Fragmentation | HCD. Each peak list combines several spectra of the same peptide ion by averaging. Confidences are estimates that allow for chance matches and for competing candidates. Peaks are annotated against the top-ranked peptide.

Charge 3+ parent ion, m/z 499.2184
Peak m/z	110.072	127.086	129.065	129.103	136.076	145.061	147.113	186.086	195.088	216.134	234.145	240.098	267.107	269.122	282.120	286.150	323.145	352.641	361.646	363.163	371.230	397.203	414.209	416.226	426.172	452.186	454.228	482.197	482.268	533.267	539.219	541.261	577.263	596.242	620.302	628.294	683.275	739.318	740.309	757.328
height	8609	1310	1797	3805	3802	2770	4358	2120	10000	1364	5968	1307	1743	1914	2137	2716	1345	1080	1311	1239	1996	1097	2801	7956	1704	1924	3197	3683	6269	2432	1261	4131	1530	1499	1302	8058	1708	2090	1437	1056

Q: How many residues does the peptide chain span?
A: The peptide has 15 residues.

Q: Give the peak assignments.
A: imm H (110.072), y6 (628.294), y2 (234.145), y1 (147.113), y5 (541.261), y1-18 (129.103), imm Y (136.076), internal QHES (482.197), y4 (454.228), internal SG (145.061), b2 (186.086), y7-17 (739.318), b4 (452.186), internal HE (267.107), b7 (683.275), b9-17^2 (426.172), b6 (596.242), y2-18 (216.134), b3 (323.145), b8-18^2 (361.646), b5 (539.219), y3 (397.203)

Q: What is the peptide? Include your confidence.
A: GQHESGSGQSSGYSK (prob. 99%)

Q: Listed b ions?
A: b2, b3, b4, b5, b6 and b7.

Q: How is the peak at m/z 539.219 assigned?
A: The signal at m/z 539.219 corresponds to b5, namely the first 5 residues (GQHES), charge 1+.

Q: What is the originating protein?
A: Hornerin (HRNR, Q86YZ3), residues 349 to 363.